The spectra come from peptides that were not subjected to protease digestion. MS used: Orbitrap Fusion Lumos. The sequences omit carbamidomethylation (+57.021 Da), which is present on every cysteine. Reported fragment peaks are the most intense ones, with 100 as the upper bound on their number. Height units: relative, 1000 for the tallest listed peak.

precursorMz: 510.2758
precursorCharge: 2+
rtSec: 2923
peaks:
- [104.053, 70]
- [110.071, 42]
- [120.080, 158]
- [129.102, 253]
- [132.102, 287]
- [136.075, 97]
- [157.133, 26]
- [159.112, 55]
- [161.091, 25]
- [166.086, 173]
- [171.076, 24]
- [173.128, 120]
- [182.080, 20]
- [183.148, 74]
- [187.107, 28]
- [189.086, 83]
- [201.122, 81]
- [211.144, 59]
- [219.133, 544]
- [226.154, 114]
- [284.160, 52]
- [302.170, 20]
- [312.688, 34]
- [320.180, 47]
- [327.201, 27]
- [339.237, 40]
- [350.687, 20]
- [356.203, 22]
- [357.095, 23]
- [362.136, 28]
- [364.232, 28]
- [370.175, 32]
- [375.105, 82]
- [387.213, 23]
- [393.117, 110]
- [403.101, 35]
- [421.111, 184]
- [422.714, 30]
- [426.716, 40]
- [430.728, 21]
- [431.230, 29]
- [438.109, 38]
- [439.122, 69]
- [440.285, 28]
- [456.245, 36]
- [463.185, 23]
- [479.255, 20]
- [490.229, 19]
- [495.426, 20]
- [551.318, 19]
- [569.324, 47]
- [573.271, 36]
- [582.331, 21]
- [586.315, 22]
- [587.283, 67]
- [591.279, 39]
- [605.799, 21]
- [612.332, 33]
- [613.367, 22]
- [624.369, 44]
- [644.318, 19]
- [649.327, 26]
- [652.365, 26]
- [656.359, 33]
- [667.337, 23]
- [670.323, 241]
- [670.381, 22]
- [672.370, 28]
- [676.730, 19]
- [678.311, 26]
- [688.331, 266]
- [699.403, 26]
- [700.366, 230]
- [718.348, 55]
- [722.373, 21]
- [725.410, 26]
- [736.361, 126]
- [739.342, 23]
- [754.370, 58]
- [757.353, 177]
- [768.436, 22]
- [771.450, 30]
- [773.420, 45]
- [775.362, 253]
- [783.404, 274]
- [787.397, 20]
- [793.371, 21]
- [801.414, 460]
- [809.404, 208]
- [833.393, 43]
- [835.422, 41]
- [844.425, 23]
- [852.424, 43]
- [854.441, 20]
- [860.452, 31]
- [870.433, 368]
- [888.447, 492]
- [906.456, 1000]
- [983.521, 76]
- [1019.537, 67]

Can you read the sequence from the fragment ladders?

The precursor is at m/z 510.2758, its charge is 2+, and its neutral mass is 1018.537 Da.

y series, C-terminal end first, starting from the mass of water plus a proton (19.018):
y1 132.102: +113.084 = L/I
y2 219.133: +87.031 = S
y3 320.180: +101.047 = T
y(n) 809.404: +489.224 = a gap (residues unknown)
y(n) 906.456: +97.052 = P
Whole peptide (MH+) minus the last y ion: 113.09 = L/I

b series, reading in from the N-terminus, initial value a proton (1.007):
b2 211.144: +210.137 = a gap, perhaps L/I + P
b3 339.237: +128.093 = K
b4 440.285: +101.048 = T
b5 569.324: +129.039 = E
b6 700.366: +131.042 = M
b7 801.414: +101.048 = T
b8 888.447: +87.033 = S
Last b ion to whole peptide (MH+, less water): 113.09 = L/I

The sequence assigned to this spectrum is LPKTEMTSL, and its computed mass is 1018.537 Da. Telling L from I takes more than these masses.

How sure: almost certain, 99%
Peaks accounted for:
906.456	y8
219.133	y2
888.447	b8
801.414	b7
870.433	b8-H2O
132.102	y1
783.404	b7-H2O
688.331	internal PKTEMT
700.366	b6
809.404	y7
226.154	internal PK
189.086	internal TS
201.122	y2-H2O
183.148	a2
104.053	Imm-M
1019.537	precursor
587.283	internal PKTEM
211.144	b2
569.324	b5
320.180	y3
773.420	a7
339.237	b3
456.245	internal PKTE
860.452	a8
672.370	a6
440.285	b4
362.136	internal TEM
327.201	internal PKT
161.091	internal TS-CO
171.076	internal TS-H2O
463.185	internal TEMT
302.170	y3-H2O
350.687	b6++
490.229	internal KTEM
551.318	b5-H2O